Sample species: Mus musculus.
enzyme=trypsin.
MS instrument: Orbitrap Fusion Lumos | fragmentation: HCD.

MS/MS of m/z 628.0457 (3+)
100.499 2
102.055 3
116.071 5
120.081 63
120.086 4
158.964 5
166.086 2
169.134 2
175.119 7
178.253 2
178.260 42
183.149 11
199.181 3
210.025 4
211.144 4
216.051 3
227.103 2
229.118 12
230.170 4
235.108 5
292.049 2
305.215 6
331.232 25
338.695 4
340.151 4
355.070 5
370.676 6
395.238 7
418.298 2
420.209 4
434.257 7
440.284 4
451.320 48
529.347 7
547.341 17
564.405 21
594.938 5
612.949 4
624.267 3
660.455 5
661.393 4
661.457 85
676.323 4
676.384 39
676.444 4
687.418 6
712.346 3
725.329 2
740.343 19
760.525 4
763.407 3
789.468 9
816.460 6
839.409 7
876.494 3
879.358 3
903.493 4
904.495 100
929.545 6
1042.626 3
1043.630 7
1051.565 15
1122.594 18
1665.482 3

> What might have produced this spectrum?
[+304.2071]-EIELDFAVPLK[+304.2071]
Assignment confidence: very strong

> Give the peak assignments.
904.495 (b5), 661.457 (y3), 120.081 (immonium F), 451.320 (y1), 676.384 (b3), 331.232 (y3++), 564.405 (y2), 1122.594 (b7), 547.341 (b2), 1051.565 (b6), 229.118 (internal LD), 183.149 (internal PL-CO), 789.468 (b4), 434.257 (b1), 305.215 (intact tag), 211.144 (internal PL), 760.525 (y4), 876.494 (a5), 102.055 (immonium E)

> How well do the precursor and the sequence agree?
The theoretical value, m/z 628.0442, yields a relative error of +2.3 ppm.